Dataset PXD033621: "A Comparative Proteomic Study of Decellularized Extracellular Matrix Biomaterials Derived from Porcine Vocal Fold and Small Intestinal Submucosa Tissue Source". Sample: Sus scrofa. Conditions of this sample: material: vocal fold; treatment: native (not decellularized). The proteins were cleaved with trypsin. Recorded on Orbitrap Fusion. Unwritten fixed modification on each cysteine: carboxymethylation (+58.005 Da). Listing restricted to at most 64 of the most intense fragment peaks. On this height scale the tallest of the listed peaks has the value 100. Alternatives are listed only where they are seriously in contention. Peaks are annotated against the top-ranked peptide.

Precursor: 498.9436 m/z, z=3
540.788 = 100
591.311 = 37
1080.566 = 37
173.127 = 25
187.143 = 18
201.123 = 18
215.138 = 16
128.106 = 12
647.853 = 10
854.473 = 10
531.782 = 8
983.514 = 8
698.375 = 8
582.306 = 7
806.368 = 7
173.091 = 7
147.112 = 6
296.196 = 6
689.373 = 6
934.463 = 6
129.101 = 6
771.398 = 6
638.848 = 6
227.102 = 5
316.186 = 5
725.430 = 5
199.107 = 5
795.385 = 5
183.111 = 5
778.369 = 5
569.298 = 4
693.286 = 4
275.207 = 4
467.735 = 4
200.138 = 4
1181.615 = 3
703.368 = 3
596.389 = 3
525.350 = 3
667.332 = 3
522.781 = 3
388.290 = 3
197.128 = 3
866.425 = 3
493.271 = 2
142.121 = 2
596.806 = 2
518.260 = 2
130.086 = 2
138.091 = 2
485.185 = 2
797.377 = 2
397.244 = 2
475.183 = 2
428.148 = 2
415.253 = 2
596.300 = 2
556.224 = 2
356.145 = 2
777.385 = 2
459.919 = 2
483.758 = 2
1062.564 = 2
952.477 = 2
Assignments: {"y1-H2O": 129.101, "y1-NH3": 130.086, "y1": 147.112, "a2": 173.127, "b2-H2O": 183.111, "internal TL-CO": 187.143, "internal TL-H2O": 197.128, "internal TP": 199.107, "b2": 201.123, "internal TL": 215.138, "internal PE": 227.102, "y2": 275.207, "b3-H2O": 296.196, "internal TLT": 316.186, "internal PEE": 356.145, "y3": 388.290, "b4-H2O": 397.244, "b4": 415.253, "internal PEEE": 485.185, "precursor-NH3 3+": 493.271, "y4": 525.350, "y9-H2O 2+": 531.782, "y9 2+": 540.788, "internal PEEEA": 556.224, "y10-H2O 2+": 582.306, "y10 2+": 591.311, "y5": 596.389, "y11-H2O 2+": 638.848, "y11 2+": 647.853, "y12-H2O 2+": 689.373, "internal PEEEAH": 693.286, "y12 2+": 698.375, "y6": 725.430, "y7": 854.473, "y8": 983.514, "y9-H2O": 1062.564, "y9": 1080.566, "y10": 1181.615}
Assignment: VTLTPEEEAHLKK [99%]
Error: +0.0 ppm
Share of listed intensity explained: 81%
Cleavages seen: 12 of 12
Observed mass: 1493.809 Da